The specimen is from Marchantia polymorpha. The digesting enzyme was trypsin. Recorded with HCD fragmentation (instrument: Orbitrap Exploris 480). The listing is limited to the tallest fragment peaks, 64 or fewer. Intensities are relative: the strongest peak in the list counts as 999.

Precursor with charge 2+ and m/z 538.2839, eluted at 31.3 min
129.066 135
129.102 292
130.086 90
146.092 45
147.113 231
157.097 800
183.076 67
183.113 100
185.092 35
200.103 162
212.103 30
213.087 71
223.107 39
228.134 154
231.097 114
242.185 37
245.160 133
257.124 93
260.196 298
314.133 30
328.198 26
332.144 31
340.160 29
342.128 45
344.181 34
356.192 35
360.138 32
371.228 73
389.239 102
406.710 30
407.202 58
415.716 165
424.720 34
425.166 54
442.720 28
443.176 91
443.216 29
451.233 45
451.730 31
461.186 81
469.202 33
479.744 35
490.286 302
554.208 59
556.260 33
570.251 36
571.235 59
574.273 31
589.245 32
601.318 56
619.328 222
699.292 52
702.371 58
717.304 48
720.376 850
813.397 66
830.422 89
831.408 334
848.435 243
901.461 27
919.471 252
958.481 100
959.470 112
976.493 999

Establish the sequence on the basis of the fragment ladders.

The neutral mass is 1074.553 Da for the 2+ precursor at m/z 538.2839.

y-ion series, C-terminus onward, starting at 19.018 (water plus a proton):
y1 147.113: +128.095 = K
y2 260.196: +113.083 = L/I
y3 389.239: +129.043 = E
y4 490.286: +101.047 = T
y5 619.328: +129.042 = E
y6 720.376: +101.048 = T
y7 848.435: +128.059 = Q
y8 919.471: +71.036 = A
y9 976.493: +57.022 = G
Intact peptide (MH+) less the final y ion: 99.07 = V

b series read N-terminus first; origin at a proton (1.007):
b 157.097: +156.090 = a gap consistent with R, or G + V
b 228.134: +71.037 = A
b 356.192: +128.058 = Q

The peptide that matches is VGAQTETELK, with a calculated mass of 1074.556 Da. These steps cannot tell L from I.

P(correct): 99%
What each peak is: 147.113 = y1 | 260.196 = y2 | 389.239 = y3 | 490.286 = y4 | 619.328 = y5 | 720.376 = y6 | 848.435 = y7 | 424.720 = y7^2 | 919.471 = y8 | 976.493 = y9 | 157.097 = b2 | 228.134 = b3 | 356.192 = b4 | 130.086 = y1-17 | 242.185 = y2-18 | 371.228 = y3-18 | 601.318 = y5-18 | 702.371 = y6-18 | 830.422 = y7-18 | 831.408 = y7-17 | 415.716 = y7-18^2 | 901.461 = y8-18 | 451.233 = y8-18^2 | 451.730 = y8-17^2 | 958.481 = y9-18 | 959.470 = y9-17 | 479.744 = y9-18^2 | 129.102 = a2 | 328.198 = a4 | 129.066 = GA internal | 200.103 = AQ internal | 213.087 = TE-18 internal | 231.097 = TE internal | 257.124 = GAQ internal | 314.133 = TET-18 internal | 332.144 = TET internal | 342.128 = ETE-18 internal | 344.181 = TEL internal | 360.138 = ETE internal | 461.186 = TETE internal